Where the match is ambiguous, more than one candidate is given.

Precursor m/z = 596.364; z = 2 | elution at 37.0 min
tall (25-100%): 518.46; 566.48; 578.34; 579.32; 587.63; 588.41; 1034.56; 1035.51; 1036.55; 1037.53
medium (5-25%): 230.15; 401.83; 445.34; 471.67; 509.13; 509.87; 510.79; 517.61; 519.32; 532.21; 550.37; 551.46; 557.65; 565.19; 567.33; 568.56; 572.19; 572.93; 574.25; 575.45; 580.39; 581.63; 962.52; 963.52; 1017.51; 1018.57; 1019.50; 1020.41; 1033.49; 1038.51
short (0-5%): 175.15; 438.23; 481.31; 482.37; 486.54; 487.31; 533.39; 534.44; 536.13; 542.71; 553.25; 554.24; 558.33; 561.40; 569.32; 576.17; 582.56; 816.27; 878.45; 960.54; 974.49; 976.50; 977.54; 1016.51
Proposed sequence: [TMT6plex]-SK[TMT6plex]GASAGR
Chance of being right: 0.95
Chemical formula: C44[13C]8H92N14[15N]2O15
Theoretical neutral mass: 1190.7137 Da
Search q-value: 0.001
Residues whose order the peaks leave open: G3-S5
Marked peaks:
| m/z | ion |
|---|---|
| 587.63 | parent-H2O++ |
| 518.46 | y6+ |
| 1017.51 | b7+ |
| 519.32 | y6+ iso1 |
| 445.34 | b5++ |
| 1018.57 | b7+ iso1 |
| 438.23 | y7++ |
| 175.15 | y1+ |
| 960.54 | b6+ |

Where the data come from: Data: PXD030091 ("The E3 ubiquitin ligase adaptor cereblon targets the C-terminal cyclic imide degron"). Organisms in this study: Homo sapiens and Bos taurus. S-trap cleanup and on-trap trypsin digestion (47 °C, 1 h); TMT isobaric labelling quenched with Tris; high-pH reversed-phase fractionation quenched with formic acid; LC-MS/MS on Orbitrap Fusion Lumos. Experimental condition: strain: HEK293T; material: cultured cells; extract: tryptic peptides, high-pH reversed-phase fraction; fraction: 14. For digestion, trypsin was used. The fragmentation method was CID, and the measurements were made on Orbitrap Fusion Lumos. Fragment masses are of low resolution, good to about 0.5 m/z.